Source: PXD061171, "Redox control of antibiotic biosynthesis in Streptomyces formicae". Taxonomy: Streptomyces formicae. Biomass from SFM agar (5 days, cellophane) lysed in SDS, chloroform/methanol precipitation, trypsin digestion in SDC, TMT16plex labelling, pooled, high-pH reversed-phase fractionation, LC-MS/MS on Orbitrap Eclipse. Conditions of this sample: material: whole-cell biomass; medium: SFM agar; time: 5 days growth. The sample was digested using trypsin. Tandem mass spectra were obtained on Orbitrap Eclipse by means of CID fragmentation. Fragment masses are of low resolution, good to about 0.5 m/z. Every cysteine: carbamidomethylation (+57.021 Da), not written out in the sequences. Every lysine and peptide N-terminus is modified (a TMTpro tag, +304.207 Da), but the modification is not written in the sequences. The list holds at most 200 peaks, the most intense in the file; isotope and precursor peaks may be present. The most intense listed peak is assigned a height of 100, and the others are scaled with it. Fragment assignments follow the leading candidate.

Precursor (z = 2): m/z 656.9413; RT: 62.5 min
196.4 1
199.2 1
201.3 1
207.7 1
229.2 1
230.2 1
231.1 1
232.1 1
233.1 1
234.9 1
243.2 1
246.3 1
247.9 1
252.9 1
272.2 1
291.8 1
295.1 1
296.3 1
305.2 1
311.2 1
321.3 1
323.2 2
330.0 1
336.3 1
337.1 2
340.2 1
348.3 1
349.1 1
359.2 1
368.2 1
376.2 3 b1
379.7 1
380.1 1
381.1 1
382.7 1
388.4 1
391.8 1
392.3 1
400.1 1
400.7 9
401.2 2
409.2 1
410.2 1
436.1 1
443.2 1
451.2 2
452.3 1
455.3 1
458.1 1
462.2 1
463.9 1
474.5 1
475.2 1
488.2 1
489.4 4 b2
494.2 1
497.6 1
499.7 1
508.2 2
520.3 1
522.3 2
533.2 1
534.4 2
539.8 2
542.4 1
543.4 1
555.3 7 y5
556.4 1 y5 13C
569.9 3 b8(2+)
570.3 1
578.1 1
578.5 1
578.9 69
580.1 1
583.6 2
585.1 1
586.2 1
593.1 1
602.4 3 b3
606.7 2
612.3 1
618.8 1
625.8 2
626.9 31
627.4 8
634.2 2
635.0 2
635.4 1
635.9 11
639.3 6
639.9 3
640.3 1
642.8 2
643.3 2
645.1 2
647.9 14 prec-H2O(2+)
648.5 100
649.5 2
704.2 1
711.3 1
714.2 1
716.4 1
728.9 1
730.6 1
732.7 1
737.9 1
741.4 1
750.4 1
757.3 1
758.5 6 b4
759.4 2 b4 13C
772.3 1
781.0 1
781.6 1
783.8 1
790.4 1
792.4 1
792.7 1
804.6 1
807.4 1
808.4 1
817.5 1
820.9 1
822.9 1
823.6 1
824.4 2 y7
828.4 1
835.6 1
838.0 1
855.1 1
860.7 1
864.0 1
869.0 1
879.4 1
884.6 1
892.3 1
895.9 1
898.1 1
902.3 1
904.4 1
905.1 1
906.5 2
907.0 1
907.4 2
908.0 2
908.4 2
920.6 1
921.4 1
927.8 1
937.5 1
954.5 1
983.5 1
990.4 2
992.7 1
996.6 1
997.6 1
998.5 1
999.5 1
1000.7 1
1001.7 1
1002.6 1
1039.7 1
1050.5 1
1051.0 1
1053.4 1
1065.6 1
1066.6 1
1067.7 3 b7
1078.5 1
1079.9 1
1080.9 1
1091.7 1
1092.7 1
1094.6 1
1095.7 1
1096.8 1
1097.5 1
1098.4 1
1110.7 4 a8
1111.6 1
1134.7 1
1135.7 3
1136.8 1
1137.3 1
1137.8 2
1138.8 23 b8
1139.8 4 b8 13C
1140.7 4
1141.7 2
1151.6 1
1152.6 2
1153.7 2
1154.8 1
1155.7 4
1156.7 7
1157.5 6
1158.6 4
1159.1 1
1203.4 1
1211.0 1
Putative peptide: ALLRPVIAR
Confidence: strong
Modifications: only the fixed ones
Elemental formula: C54[13C]7H110N16[15N]2O13
Theoretical neutral mass: 1311.8675 Da
Matched intensity: 16%
Measured neutral mass: 1311.868 Da
Order not shown by the fragments: P5-I7